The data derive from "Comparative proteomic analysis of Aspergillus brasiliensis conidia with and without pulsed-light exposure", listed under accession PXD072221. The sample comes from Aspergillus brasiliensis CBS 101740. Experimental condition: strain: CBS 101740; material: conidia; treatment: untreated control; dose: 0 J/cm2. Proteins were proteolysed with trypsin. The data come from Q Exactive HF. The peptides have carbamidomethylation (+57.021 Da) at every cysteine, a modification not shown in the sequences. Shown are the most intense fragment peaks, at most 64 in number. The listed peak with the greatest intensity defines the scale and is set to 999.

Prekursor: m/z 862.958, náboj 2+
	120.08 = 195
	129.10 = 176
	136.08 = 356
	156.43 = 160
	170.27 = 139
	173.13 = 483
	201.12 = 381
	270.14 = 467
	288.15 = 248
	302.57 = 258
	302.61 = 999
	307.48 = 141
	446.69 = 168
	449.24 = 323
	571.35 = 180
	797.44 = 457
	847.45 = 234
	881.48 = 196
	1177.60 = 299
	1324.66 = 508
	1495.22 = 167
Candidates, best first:
1) TVSIFSGSVADVLSNTK - good
Bond coverage: 6 of 16; From protein: Cytoskeleton assembly control protein Sla2 (ASPBRDRAFT_61705, A0A1L9V320); Position in protein: 708-724; Residues the ladder does not order: T1-V2, S6-V9, A10-L13, S14-K17
Assignments: 120.08 imm. F, 129.10 y1-18, 173.13 a2, 201.12 b2, 270.14 b3-18, 288.15 b3, 449.24 y4, 847.45 y8, 1177.60 y12, 1324.66 y13